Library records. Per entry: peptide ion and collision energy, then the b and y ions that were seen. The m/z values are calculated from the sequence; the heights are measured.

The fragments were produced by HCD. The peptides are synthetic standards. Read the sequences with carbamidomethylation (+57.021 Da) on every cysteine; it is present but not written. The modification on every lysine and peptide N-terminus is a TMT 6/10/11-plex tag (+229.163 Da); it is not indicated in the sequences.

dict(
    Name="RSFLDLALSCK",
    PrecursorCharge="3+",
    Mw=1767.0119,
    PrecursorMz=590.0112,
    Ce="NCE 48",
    msms=[(193.639, 3.0, "b1++"), (237.155, 5.0, "b2++"), (268.657, 1.0, "y2++"), (310.690, 4.0, "b3++"), (367.232, 4.0, "b4++"), (376.276, 17.0, "y1"), (386.271, 3.0, "b1"), (424.745, 100.0, "b5++"), (481.287, 8.0, "b6++"), (516.806, 4.0, "b7++"), (536.306, 13.0, "y2"), (620.372, 3.0, "b3"), (623.338, 21.0, "y3"), (733.456, 3.0, "b4"), (736.422, 5.0, "y4"), (807.460, 3.0, "y5"), (848.483, 22.0, "b5"), (961.567, 4.0, "b6"), (1032.604, 2.0, "b7")]
)

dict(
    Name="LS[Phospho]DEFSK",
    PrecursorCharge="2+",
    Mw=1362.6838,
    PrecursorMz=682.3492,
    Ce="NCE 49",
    msms=[(343.254, 100.0, "b1"), (376.276, 100.0, "y1"), (463.308, 74.0, "y2"), (610.376, 38.0, "y3"), (739.419, 24.0, "y4"), (854.446, 5.0, "y5")]
)

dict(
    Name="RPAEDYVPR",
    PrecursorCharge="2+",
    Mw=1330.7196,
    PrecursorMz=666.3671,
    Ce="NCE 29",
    msms=[(175.119, 9.0, "y1"), (272.172, 18.0, "y2"), (386.271, 43.0, "b1"), (399.719, 6.0, "b5++"), (481.251, 3.0, "b6++"), (530.785, 9.0, "b7++"), (534.303, 100.0, "y4"), (649.330, 13.0, "y5"), (683.404, 9.0, "b4"), (798.431, 80.0, "b5"), (946.463, 39.0, "y8"), (961.494, 4.0, "b6"), (1060.562, 7.0, "b7"), (1157.615, 5.0, "b8")]
)

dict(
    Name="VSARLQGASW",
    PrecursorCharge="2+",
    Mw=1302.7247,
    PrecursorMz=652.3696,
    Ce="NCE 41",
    msms=[(205.097, 80.7, "y1"), (292.129, 74.2, "y2"), (329.239, 67.7, "b1"), (378.750, 9.7, "b5++"), (416.271, 48.4, "b2"), (442.779, 9.7, "b6++"), (471.290, 22.6, "b7++"), (487.308, 51.6, "b3"), (506.809, 19.4, "b8++"), (548.246, 6.5, "y5"), (550.325, 32.3, "b9++"), (661.330, 6.5, "y6"), (756.493, 25.8, "b5"), (817.432, 12.9, "y7"), (884.552, 6.5, "b6"), (888.469, 51.6, "y8"), (975.501, 100.0, "y9"), (1012.610, 9.7, "b8")]
)

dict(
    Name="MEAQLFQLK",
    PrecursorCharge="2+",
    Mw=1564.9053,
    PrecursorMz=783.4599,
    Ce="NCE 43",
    msms=[(361.211, 44.0, "b1"), (376.276, 61.0, "y1"), (489.360, 34.0, "y2"), (490.253, 77.0, "b2"), (561.290, 59.0, "b3"), (617.418, 19.0, "y3"), (689.349, 100.0, "b4"), (764.487, 22.0, "y4"), (802.433, 43.0, "b5"), (877.571, 9.0, "y5"), (949.501, 18.0, "b6"), (1005.629, 3.0, "y6"), (1076.667, 3.0, "y7"), (1077.560, 12.0, "b7"), (1190.644, 2.0, "b8"), (1205.709, 2.0, "y8")]
)

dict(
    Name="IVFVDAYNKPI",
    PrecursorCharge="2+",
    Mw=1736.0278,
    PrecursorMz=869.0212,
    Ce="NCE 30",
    msms=[(229.155, 5.0, "y2"), (343.254, 51.0, "b1"), (442.323, 38.0, "b2"), (586.413, 10.0, "y3"), (589.391, 21.0, "b3"), (688.460, 16.0, "b4"), (700.456, 9.0, "y4"), (754.948, 100.0, "b9++"), (803.486, 35.0, "b5"), (863.519, 8.0, "y5"), (874.524, 8.0, "b6"), (934.556, 20.0, "y6"), (1037.587, 5.0, "b7"), (1049.583, 11.0, "y7"), (1148.651, 6.0, "y8"), (1151.630, 4.0, "b8"), (1295.720, 9.0, "y9"), (1394.788, 8.0, "y10")]
)

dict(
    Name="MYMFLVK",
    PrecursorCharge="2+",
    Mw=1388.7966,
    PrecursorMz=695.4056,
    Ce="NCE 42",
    msms=[(361.211, 100.0, "b1"), (376.276, 94.0, "y1"), (475.344, 52.0, "y2"), (524.274, 76.0, "b2"), (588.428, 33.0, "y3"), (655.315, 68.0, "b3"), (735.497, 22.0, "y4"), (802.383, 57.0, "b4"), (866.537, 12.0, "y5"), (915.467, 31.0, "b5"), (1014.535, 8.0, "b6"), (1029.600, 10.0, "y6")]
)

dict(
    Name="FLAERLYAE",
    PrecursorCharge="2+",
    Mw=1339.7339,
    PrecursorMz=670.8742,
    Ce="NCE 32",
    msms=[(148.060, 20.0, "y1"), (219.098, 47.0, "y2"), (377.239, 68.0, "b1"), (382.161, 16.0, "y3"), (423.755, 88.0, "b5++"), (480.297, 21.0, "b6++"), (490.323, 41.0, "b2"), (561.360, 43.0, "b3"), (561.829, 62.0, "b7++"), (597.348, 100.0, "b8++"), (651.346, 43.0, "y5"), (690.402, 44.0, "b4"), (780.389, 13.0, "y6"), (851.426, 37.0, "y7"), (964.510, 56.0, "y8"), (1122.651, 5.0, "b7")]
)

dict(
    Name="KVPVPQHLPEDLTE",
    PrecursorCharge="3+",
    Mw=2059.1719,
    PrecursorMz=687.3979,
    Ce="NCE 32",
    msms=[(148.060, 8.0, "y1"), (249.108, 18.0, "y2"), (294.218, 3.0, "b1++"), (343.752, 12.0, "b2++"), (392.278, 2.0, "b3++"), (441.812, 24.0, "b4++"), (490.339, 2.0, "b5++"), (554.368, 52.0, "b6++"), (587.428, 3.0, "b1"), (622.898, 100.0, "b7++"), (679.440, 64.0, "b8++"), (686.497, 6.0, "b2"), (703.314, 10.0, "y6"), (792.487, 1.0, "b10++"), (816.399, 1.0, "y7"), (850.001, 10.0, "b11++"), (882.618, 10.0, "b4"), (906.543, 3.0, "b12++"), (1107.729, 6.0, "b6")]
)

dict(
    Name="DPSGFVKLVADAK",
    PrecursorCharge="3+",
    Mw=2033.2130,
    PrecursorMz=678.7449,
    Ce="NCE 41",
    msms=[(345.197, 100.0, "b1"), (376.276, 17.0, "y1"), (442.250, 2.0, "b2"), (447.313, 68.0, "y2"), (529.282, 3.0, "b3"), (562.340, 13.0, "y3"), (586.303, 7.0, "b4"), (595.353, 20.0, "b7++"), (601.897, 6.0, "y7++"), (633.377, 24.0, "y4"), (651.431, 3.0, "y8++"), (651.895, 15.0, "b8++"), (701.429, 7.0, "b9++"), (724.966, 1.0, "y9++"), (732.445, 14.0, "y5"), (733.372, 8.0, "b5"), (736.948, 3.0, "b10++"), (753.476, 2.0, "y10++"), (794.461, 11.0, "b11++"), (796.992, 2.0, "y11++"), (832.440, 5.0, "b6"), (845.529, 33.0, "y6")]
)

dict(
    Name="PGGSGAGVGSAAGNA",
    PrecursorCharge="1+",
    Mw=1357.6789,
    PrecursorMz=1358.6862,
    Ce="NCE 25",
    msms=[(384.244, 9.0, "b2"), (441.266, 8.0, "b3"), (528.298, 19.0, "b4"), (585.319, 14.0, "b5"), (656.357, 57.0, "b6"), (703.337, 7.0, "y9"), (713.378, 27.0, "b7"), (812.446, 100.0, "b8"), (831.396, 6.0, "y11"), (869.468, 23.0, "b9"), (918.428, 5.0, "y12"), (956.500, 45.0, "b10"), (975.449, 7.0, "y13"), (1027.537, 61.0, "b11"), (1098.574, 81.0, "b12"), (1155.596, 30.0, "b13"), (1269.639, 64.0, "b14")]
)

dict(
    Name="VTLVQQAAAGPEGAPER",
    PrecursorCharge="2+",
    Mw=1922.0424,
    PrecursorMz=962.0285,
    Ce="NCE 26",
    msms=[(175.119, 44.0, "y1"), (329.239, 95.0, "b1"), (401.214, 47.0, "y3"), (430.286, 46.0, "b2"), (529.273, 64.0, "y5"), (543.370, 74.0, "b3"), (642.439, 100.0, "b4"), (755.368, 25.0, "y7"), (770.497, 50.0, "b5"), (812.390, 69.0, "y8"), (883.427, 53.0, "y9"), (898.556, 52.0, "b6"), (954.464, 58.0, "y10"), (969.593, 47.0, "b7"), (1025.501, 53.0, "y11"), (1040.630, 51.0, "b8"), (1111.667, 58.0, "b9"), (1153.560, 40.0, "y12"), (1168.689, 26.0, "b10"), (1281.618, 71.0, "y13"), (1380.687, 42.0, "y14"), (1394.784, 23.0, "b12"), (1451.806, 4.0, "b13"), (1493.771, 22.0, "y15"), (1522.843, 22.0, "b14"), (1594.818, 55.0, "y16")]
)